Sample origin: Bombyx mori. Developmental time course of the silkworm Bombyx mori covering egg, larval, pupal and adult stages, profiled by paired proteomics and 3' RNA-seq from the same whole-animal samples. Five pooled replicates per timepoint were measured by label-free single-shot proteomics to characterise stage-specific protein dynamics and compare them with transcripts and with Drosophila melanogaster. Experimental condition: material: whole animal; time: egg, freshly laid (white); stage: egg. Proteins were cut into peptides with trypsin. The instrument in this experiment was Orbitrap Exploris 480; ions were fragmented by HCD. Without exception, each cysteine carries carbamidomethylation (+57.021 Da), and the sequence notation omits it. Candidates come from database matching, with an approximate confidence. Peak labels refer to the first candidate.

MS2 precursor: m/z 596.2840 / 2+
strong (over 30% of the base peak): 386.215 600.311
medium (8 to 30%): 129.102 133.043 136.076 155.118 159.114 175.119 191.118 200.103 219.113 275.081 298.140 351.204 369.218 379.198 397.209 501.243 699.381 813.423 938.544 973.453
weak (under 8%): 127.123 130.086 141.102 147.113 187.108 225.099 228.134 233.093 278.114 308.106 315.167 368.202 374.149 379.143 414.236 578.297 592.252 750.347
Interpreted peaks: y1 175.119, y3 386.215, y4 501.243, y5 600.311, y6 699.381, y7 813.423, y8 973.453, b2 219.113, b3 379.143, b5 592.252, y3-H2O 368.202, a2 191.118, internal CN 275.081, internal FC 308.106, internal CNV 374.149, imm(C(cam)) 133.043
Candidate sequences:
* AFCNVVDPNR (99%)
Precursor error: +2.7 ppm | Matched intensity: 56% | Backbone bonds with an ion: 7 of 9 | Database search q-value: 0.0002 | From protein: S-formylglutathione hydrolase (A0A8R2AJN6) | Location: 138-147 | Measured neutral mass: 1190.553 Da